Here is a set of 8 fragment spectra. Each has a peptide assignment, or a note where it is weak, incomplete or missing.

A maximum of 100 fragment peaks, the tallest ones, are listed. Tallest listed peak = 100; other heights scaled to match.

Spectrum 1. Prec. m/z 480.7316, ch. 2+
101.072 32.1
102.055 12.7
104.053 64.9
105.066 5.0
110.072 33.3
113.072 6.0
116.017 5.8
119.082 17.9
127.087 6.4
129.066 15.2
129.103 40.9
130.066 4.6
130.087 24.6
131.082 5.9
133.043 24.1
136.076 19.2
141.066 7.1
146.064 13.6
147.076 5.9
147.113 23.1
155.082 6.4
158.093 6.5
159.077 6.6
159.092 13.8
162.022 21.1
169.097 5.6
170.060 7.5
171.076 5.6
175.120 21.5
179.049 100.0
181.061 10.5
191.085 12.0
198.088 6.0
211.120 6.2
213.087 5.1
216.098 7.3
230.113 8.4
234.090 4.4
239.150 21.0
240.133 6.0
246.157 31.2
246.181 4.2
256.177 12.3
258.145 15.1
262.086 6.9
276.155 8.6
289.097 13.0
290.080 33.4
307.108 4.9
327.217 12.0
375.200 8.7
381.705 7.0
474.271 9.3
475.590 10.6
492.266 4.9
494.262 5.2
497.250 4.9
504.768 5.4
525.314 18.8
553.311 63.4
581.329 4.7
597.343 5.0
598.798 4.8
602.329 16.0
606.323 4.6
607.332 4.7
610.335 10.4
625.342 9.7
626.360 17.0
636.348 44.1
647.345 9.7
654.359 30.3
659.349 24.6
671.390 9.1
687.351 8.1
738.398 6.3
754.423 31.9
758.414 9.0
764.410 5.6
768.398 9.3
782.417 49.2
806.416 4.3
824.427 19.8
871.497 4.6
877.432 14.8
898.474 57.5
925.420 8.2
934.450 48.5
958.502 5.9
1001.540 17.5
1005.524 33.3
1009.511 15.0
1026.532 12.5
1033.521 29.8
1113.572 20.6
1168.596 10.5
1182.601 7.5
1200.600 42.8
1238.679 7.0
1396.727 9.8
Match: VRAPETQC[Carbamidomethyl]
Match confidence: 80%
Fragment assignments:
mz,ion
101.072,Q immonium
102.055,E immonium
133.043,C(cam) immonium
179.049,y1
239.150,b2-NH3
256.177,b2
289.097,y2-H2O
290.080,y2-NH3
307.108,y2
327.217,b3
525.314,a5
553.311,b5
626.360,a6
636.348,b6-H2O
654.359,b6
754.423,a7
764.410,b7-H2O
782.417,b7

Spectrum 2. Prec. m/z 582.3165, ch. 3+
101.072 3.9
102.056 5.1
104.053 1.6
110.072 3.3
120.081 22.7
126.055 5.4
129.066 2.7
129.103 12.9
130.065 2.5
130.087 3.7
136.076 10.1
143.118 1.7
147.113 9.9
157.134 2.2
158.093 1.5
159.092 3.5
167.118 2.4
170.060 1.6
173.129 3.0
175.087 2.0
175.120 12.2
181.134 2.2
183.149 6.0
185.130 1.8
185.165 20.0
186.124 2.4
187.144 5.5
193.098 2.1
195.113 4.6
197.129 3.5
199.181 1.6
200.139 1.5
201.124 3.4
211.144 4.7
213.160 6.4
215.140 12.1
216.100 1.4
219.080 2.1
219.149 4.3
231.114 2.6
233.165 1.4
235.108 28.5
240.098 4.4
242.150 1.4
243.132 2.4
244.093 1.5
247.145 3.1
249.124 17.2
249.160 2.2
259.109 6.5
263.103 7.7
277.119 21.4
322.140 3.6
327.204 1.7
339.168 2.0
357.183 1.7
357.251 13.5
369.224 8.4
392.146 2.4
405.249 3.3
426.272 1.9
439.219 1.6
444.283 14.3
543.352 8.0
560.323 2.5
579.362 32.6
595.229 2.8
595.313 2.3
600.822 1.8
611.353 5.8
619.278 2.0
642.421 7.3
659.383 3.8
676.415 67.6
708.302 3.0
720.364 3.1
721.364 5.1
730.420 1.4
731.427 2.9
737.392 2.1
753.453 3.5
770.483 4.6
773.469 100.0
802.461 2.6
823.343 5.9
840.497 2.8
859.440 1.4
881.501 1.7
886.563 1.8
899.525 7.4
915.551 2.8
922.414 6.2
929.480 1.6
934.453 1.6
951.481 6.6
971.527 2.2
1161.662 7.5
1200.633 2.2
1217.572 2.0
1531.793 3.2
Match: unassigned

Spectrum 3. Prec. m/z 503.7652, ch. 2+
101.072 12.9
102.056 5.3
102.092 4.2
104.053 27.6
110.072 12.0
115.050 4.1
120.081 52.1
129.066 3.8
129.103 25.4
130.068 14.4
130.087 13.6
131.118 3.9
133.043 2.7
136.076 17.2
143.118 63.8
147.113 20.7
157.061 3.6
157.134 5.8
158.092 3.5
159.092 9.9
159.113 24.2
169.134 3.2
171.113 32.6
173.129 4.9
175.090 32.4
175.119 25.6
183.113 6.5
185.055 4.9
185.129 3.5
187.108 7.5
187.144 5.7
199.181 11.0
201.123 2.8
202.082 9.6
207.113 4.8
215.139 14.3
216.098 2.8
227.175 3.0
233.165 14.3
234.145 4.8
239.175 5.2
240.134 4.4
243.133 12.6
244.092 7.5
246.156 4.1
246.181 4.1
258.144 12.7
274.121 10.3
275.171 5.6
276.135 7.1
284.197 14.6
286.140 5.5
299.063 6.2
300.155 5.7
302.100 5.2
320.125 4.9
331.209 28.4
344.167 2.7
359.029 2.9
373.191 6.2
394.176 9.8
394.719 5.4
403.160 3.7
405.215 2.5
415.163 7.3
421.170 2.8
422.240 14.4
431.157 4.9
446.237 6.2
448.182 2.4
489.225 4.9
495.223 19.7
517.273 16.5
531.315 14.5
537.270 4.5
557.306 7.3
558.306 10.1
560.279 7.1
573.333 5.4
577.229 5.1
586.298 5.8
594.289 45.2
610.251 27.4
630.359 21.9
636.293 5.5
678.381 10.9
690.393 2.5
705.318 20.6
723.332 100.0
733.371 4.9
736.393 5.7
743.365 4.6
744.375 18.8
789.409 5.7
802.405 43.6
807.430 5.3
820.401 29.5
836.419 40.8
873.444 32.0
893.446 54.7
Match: IGLLDTC[Carbamidomethyl]SK
Match confidence: 99%
Precursor error: -0.6 ppm
Fragment assignments:
mz,ion
129.103,y1-H2O
130.087,y1-NH3
133.043,C(cam) immonium
143.118,a2
147.113,y1
171.113,b2
234.145,y2
284.197,b3
394.176,y3
495.223,y4
610.251,y5
705.318,y6-H2O
723.332,y6
836.419,y7
893.446,y8

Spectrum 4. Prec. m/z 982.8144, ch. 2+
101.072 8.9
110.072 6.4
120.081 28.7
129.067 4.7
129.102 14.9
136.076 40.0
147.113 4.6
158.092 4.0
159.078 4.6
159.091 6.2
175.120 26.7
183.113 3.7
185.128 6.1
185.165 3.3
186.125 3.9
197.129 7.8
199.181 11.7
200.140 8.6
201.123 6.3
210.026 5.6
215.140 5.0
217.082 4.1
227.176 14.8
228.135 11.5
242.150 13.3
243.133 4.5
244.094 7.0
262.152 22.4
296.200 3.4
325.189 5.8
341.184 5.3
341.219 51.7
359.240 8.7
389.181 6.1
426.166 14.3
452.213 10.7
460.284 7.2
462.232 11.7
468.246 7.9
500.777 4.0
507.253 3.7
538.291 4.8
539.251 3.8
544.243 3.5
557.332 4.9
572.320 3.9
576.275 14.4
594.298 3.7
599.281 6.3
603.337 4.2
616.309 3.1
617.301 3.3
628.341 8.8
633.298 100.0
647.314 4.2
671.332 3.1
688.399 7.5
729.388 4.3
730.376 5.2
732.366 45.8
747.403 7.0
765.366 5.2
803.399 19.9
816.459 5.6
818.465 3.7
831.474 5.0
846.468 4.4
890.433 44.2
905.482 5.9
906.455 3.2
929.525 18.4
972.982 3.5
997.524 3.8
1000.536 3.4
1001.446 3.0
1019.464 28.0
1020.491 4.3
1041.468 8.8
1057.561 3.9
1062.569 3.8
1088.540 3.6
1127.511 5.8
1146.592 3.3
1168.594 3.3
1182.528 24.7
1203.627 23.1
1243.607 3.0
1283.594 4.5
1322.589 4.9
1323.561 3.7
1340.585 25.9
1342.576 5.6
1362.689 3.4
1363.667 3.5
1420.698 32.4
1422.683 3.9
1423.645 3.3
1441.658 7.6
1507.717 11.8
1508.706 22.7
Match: unknown

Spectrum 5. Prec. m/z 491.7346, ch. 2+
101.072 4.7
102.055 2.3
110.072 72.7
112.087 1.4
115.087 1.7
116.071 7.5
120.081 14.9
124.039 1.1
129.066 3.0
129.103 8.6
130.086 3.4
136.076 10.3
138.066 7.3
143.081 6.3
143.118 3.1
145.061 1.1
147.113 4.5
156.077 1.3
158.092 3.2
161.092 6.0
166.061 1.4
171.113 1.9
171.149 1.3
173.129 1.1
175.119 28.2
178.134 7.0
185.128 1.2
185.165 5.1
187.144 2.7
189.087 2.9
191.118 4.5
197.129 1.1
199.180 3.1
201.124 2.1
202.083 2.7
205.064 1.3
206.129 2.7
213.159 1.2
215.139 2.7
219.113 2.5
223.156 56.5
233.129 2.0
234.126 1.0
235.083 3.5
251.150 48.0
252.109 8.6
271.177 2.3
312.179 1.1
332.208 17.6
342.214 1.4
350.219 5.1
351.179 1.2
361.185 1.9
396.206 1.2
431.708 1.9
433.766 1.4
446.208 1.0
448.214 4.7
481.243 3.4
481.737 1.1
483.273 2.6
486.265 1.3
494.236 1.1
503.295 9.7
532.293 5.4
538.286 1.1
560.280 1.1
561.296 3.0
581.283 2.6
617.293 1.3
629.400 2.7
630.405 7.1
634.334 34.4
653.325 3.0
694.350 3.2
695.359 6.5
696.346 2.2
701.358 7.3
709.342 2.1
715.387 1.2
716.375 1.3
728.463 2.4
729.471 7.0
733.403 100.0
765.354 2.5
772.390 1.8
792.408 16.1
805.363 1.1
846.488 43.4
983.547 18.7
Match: none found

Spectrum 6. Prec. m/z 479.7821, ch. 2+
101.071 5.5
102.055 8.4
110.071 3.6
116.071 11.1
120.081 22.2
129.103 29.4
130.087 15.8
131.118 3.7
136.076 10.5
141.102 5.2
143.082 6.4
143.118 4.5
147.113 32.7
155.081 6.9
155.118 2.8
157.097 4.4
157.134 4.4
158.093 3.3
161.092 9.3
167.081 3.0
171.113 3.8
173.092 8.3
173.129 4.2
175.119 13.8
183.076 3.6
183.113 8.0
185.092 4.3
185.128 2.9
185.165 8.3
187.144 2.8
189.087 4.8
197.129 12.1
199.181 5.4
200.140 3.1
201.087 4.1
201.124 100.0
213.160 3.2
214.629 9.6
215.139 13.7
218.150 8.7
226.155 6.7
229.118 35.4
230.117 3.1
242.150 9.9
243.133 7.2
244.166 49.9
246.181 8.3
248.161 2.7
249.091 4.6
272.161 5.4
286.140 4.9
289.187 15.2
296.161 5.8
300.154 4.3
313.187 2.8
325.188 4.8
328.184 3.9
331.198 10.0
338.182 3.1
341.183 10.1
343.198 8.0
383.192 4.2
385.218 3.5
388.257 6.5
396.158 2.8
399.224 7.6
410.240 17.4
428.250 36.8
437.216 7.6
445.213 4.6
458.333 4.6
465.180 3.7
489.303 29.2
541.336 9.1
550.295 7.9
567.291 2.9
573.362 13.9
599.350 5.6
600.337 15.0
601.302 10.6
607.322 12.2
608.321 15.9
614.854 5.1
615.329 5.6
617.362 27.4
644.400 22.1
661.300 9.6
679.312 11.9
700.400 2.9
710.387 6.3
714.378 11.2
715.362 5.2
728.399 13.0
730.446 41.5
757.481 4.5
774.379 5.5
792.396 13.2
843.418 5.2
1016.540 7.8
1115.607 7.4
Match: DLLQTVAAK
Match confidence: 99%
Precursor error: +0.2 ppm
Fragment assignments:
mz,ion
101.071,Q immonium
129.103,y1-H2O
130.087,y1-NH3
147.113,y1
200.140,y2-H2O
201.124,a2
218.150,y2
229.118,b2
242.150,int(VAA)
272.161,y3-NH3
289.187,y3
325.188,int(LQT-H2O)
343.198,int(LQT)
388.257,y4
489.303,y5
599.350,y6-H2O
600.337,y6-NH3
617.362,y6
730.446,y7

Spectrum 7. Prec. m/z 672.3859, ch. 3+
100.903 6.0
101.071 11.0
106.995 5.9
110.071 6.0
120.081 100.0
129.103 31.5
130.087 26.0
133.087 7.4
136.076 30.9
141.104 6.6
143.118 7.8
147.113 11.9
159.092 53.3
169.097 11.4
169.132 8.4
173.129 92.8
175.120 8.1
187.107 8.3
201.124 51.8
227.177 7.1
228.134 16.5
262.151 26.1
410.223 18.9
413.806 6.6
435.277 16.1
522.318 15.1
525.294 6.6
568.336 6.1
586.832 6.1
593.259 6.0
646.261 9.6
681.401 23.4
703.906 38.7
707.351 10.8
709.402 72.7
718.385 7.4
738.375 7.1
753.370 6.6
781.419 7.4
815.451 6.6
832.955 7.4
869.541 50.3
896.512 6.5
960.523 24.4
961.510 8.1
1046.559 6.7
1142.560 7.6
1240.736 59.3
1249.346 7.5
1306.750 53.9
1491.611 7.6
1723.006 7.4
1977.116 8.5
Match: ENRIPVPPGWPAALLTGVK
Match confidence: 60%
Fragment assignments:
mz,ion
129.103,y1-H2O
130.087,y1-NH3
147.113,y1
159.092,W immonium
435.277,y9++
681.401,a6
709.402,b6
869.541,y9
960.523,b9
1306.750,y13

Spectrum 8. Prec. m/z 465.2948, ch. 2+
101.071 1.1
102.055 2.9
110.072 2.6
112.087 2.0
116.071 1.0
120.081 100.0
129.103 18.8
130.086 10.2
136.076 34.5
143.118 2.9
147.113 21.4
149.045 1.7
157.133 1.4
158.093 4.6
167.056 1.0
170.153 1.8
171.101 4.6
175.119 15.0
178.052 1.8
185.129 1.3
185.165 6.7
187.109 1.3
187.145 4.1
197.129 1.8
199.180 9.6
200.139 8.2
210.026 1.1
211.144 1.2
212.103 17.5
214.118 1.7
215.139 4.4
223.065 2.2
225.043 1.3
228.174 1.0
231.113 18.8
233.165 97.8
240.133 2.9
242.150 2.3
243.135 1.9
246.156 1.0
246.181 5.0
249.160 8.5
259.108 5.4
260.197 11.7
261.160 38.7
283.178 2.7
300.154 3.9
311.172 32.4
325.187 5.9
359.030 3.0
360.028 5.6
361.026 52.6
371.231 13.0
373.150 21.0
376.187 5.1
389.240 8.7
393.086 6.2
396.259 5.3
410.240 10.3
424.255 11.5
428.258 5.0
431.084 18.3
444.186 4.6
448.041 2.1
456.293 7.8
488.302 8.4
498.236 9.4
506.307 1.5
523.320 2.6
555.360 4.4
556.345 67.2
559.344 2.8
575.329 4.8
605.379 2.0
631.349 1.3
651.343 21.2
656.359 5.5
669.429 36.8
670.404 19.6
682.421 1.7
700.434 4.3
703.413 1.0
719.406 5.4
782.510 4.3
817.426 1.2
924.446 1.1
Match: unknown

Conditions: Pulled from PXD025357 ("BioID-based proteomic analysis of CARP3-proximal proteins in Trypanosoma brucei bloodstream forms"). Material from Trypanosoma brucei was analysed. The study asks which proteins lie close to the flagellar tip protein CARP3, which is needed for social motility and tsetse fly salivary gland colonization in Trypanosoma brucei. Digest: trypsin. Acquired on Q Exactive. Fragments with a clear isotope pattern were recalculated as singly charged ions.